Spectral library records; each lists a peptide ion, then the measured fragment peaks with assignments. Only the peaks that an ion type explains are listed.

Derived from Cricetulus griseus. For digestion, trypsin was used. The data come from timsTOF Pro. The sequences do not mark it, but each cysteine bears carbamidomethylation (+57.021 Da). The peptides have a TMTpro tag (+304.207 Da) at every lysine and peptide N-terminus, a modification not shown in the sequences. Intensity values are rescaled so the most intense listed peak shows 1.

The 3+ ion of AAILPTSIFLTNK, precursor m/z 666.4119
120.082; 0.316 "F immonium"
376.254; 0.056 "b1"
399.225; 0.019 "internal LPTS"
419.296; 0.025 "a2"
447.288; 0.219 "b2"
451.320; 0.096 "y1"
532.378; 0.065 "a3"
548.338; 0.016 "y2-17"
560.372; 0.592 "b3"
565.362; 0.156 "y2"
645.459; 0.052 "a4"
648.399; 0.016 "y3-18"
649.385; 0.030 "y3-17"
673.455; 1.000 "b4"
761.480; 0.024 "y4-18"
779.495; 0.120 "y4"
853.546; 0.020 "b6-18"
871.551; 0.049 "b6"
926.564; 0.089 "y5"
940.578; 0.176 "b7-18"
958.586; 0.098 "b7"
Estimated probability: 99%